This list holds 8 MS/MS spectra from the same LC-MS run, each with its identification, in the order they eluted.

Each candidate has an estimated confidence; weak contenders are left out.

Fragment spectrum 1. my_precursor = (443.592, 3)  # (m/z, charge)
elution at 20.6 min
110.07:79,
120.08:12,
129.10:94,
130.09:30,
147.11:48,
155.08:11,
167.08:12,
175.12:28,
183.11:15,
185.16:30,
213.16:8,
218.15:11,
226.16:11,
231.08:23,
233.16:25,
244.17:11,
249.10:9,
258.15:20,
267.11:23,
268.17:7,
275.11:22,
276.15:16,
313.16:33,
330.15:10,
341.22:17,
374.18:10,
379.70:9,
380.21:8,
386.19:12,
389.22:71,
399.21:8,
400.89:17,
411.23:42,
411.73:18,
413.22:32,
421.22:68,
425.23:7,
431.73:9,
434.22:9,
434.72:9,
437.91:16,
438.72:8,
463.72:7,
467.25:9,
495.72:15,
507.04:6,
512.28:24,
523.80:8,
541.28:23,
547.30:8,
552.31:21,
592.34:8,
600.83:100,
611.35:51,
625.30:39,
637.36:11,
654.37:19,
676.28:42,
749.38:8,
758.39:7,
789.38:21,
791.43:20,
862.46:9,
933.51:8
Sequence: KPGLAAHIQTHR
ID confidence: secure
Modified residues: none | Protein: Mitogen-activated protein kinase kinase kinase kinase (Map4k5, A0A8I6AJ75)
Peak labels: 600.83 y11 2+; 110.07 immonium H; 175.12 y1; 541.28 y4; 552.31 y10 2+; 791.43 y6; 654.37 y5; 400.89 y11 3+; 437.91 parent-NH3 3+; 226.16 b2; 862.46 y7; 467.25 y8 2+; 431.73 y7 2+; 523.80 y9 2+; 547.30 internal-PGLAAH; 933.51 y8; 268.17 internal-PGL

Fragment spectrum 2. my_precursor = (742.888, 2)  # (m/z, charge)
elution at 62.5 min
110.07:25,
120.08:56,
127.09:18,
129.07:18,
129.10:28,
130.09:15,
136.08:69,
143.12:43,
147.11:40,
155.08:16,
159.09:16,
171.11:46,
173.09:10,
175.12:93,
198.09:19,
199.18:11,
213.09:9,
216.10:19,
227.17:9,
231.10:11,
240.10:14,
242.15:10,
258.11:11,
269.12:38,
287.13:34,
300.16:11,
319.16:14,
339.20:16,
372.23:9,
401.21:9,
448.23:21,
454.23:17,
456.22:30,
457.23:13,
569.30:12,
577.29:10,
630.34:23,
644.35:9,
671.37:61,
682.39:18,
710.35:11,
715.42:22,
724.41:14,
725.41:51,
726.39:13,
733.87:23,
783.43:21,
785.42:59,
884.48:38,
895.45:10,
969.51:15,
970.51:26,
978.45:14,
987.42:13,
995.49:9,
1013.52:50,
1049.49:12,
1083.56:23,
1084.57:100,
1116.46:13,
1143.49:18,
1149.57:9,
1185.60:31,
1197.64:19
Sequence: GLETAEVNPENLAK
ID confidence: secure
Modified residues: none
Peak labels: 1084.57 y10; 671.37 y6; 785.42 y7; 1013.52 y9; 171.11 b2; 143.12 a2; 147.11 y1; 884.48 y8; 1185.60 y11; 129.10 y1-H2O; 733.87 parent-H2O 2+; 454.23 b5-H2O; 130.09 y1-NH3; 300.16 b3; 401.21 b4

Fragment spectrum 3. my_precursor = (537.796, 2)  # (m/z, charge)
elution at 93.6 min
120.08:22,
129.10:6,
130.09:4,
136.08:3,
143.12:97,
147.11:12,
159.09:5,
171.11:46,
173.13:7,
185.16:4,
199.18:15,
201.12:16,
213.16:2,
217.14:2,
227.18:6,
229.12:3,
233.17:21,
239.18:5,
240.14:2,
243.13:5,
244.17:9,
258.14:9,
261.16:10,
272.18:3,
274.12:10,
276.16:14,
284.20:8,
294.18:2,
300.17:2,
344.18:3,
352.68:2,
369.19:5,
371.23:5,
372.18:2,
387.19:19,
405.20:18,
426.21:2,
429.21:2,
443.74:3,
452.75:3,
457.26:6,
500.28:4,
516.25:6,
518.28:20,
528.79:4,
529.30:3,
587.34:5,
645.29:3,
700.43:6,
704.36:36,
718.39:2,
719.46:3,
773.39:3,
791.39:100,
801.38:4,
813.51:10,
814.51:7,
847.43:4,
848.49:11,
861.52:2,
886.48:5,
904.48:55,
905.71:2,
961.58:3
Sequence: GLLSWIEEK
ID confidence: secure
Modified residues: none | Protein: Biliverdin reductase A (Blvra, P46844)
Peak labels: 791.39 y6; 143.12 a2; 904.48 y7; 171.11 b2; 704.36 y5; 518.28 y4; 405.20 y3; 201.12 internal-LS; 199.18 internal-LL-CO; 276.16 y2; 147.11 y1; 274.12 internal-SW; 258.14 y2-H2O; 284.20 b3; 173.13 internal-LS-CO; 129.10 y1-H2O; 516.25 internal-SWIE; 227.18 internal-LL; 159.09 immonium W; 243.13 internal-IE; 371.23 b4; 528.79 parent-H2O 2+; 130.09 y1-NH3; 773.39 y6-H2O; 272.18 internal-WI-CO; 443.74 y7-H2O 2+; 372.18 internal-IEE; 352.68 y5 2+; 300.17 internal-WI; 429.21 internal-WIE

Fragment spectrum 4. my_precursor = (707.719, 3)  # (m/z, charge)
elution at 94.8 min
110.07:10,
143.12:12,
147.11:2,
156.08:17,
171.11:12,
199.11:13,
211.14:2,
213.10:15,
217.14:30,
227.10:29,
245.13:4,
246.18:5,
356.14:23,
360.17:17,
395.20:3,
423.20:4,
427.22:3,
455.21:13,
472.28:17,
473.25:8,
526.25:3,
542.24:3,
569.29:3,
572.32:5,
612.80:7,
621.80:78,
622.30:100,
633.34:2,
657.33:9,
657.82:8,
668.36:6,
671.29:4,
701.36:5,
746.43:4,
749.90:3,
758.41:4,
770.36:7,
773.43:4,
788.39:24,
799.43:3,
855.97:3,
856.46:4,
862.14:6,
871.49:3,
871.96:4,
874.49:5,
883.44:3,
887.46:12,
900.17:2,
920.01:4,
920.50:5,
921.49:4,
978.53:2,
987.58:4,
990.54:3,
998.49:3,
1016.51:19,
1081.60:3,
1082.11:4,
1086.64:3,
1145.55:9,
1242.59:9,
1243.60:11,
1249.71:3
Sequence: TPFQVEHVAQLLTGNPELK
ID confidence: probable
Modified residues: none
Peak labels: 199.11 b2; 171.11 a2; 110.07 immonium H; 758.41 y7; 569.29 b10 2+; 871.49 y8; 147.11 y1

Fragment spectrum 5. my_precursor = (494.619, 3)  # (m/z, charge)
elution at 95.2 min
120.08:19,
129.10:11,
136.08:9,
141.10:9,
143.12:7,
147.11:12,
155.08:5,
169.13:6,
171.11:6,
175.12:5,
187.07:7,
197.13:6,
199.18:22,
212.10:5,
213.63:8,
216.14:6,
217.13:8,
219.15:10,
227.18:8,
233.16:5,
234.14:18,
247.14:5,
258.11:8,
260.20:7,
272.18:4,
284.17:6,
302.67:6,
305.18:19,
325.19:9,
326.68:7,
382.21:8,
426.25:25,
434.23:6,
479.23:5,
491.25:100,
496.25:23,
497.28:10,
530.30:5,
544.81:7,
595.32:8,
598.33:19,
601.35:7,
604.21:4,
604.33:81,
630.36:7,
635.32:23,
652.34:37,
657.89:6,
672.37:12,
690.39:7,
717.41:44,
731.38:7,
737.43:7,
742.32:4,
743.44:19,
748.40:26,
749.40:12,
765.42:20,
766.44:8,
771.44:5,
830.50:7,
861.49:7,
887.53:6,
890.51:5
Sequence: NPLGNVGLLIGEASK
ID confidence: secure
Modified residues: none | Protein: Very long-chain specific acyl-CoA dehydrogenase, mitochondrial (Acadvl, P45953)
Peak labels: 491.25 y5; 604.33 y6; 717.41 y7; 652.34 b7; 748.40 b8-NH3; 496.25 b5; 635.32 b7-NH3; 199.18 internal-LL-CO; 765.42 b8; 305.18 y3; 234.14 y2; 147.11 y1; 129.10 y1-H2O; 325.19 b3; 227.18 internal-LL; 595.32 b6; 382.21 b4; 258.11 internal-GEA; 187.07 internal-GE; 737.43 a8; 830.50 y8; 143.12 internal-LG-CO; 434.23 y4; 302.67 y6 2+; 887.53 y9; 171.11 internal-LG; 216.14 y2-H2O; 479.23 b5-NH3; 212.10 b2

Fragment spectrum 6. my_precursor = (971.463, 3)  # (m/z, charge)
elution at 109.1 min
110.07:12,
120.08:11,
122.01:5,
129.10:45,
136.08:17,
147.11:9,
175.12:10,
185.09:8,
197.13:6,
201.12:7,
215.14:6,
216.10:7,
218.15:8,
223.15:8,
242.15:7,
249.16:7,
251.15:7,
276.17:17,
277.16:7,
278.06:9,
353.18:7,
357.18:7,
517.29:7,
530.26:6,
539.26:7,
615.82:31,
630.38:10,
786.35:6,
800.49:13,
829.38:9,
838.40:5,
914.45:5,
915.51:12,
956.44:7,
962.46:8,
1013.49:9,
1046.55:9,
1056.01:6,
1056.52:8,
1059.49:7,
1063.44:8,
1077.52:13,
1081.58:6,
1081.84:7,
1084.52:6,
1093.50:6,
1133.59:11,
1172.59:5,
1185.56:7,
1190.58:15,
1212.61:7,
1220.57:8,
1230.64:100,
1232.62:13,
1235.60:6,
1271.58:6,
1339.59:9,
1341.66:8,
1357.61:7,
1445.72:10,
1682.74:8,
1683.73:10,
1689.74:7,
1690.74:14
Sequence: YLKPETEESLC(+45.99)QSQPSMDGILDAIAK
ID confidence: secure
Modified residues: methylthio (MMTS) blocking on C11 | Protein: Exocyst complex component 3 (Exoc3, Q62825)
Peak labels: 1230.64 y12; 129.10 y1-H2O; 615.82 y12 2+; 136.08 immonium Y; 1190.58 b10; 800.49 y8; 1077.52 b9; 915.51 y9; 1133.59 y11; 1445.72 y14; 630.38 y6; 147.11 y1; 1046.55 y10; 1339.59 b11; 278.06 internal-C(+45.99)Q; 1682.74 b14; 185.09 internal-PS; 1341.66 y13-NH3; 218.15 y2; 1059.49 b9-H2O; 216.10 internal-QS; 249.16 a2; 1212.61 y12-H2O; 517.29 y5; 277.16 b2; 201.12 y2-NH3; 539.26 b9 2+; 530.26 b9-H2O 2+; 1172.59 b10-H2O

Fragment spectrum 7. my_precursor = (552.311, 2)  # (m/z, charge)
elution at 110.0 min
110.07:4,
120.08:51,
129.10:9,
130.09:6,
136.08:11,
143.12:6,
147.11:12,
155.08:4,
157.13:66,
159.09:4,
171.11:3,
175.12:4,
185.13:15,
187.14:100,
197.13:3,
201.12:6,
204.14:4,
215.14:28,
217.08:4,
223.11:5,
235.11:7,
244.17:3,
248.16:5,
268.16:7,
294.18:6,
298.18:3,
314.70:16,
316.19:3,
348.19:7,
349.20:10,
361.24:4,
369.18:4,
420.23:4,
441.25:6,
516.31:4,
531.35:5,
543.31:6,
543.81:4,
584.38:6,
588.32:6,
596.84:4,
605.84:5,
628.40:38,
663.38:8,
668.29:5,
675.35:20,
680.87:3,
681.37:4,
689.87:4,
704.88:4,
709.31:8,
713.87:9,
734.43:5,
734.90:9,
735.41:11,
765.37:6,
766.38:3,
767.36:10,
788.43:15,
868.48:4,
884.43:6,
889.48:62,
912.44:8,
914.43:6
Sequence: TLTLSFFFK
ID confidence: secure
Modified residues: none | Protein: Xanthine dehydrogenase/oxidase (Xdh, P22985)
Peak labels: 187.14 a2; 889.48 y7; 120.08 immonium F; 215.14 b2; 675.35 y5; 788.43 y6; 147.11 y1; 129.10 y1-H2O; 663.38 b6; 235.11 internal-SF; 348.19 internal-LSF; 201.12 internal-LS; 294.18 y2; 441.25 y3; 130.09 y1-NH3; 588.32 y4; 298.18 b3-H2O; 316.19 b3; 197.13 b2-H2O

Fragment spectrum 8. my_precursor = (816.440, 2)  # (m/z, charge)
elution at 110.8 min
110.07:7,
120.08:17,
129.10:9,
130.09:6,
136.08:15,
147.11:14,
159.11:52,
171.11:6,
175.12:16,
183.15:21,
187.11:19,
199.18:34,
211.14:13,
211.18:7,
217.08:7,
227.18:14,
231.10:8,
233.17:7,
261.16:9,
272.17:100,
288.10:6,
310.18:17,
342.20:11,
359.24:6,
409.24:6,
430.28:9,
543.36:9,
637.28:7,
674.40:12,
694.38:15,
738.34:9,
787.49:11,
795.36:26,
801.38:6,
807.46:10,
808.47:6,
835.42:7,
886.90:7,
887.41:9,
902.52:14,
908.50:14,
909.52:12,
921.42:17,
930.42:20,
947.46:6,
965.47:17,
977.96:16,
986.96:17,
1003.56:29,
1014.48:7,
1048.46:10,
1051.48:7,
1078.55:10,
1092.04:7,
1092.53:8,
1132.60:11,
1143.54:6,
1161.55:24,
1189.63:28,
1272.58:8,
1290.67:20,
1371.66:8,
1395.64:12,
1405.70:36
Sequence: LLDTGETDLMLAALR
ID confidence: secure
Modified residues: none
Peak labels: 1405.70 y13; 199.18 a2; 1003.56 y9; 1189.63 y11; 1290.67 y12; 175.12 y1; 227.18 b2; 902.52 y8; 674.40 y6; 1132.60 y10; 342.20 b3; 787.49 y7; 543.36 y5; 430.28 y4; 359.24 y3

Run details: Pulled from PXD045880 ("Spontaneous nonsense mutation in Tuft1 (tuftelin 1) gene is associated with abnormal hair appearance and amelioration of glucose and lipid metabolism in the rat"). In terms of species, the sample is from Rattus norvegicus. The sample: strain: BXH6 recombinant inbred; material: liver; genotype: Tuft1 nonsense mutant. Peptides were generated by digestion with trypsin. Acquisition: HCD on Orbitrap Exploris 480.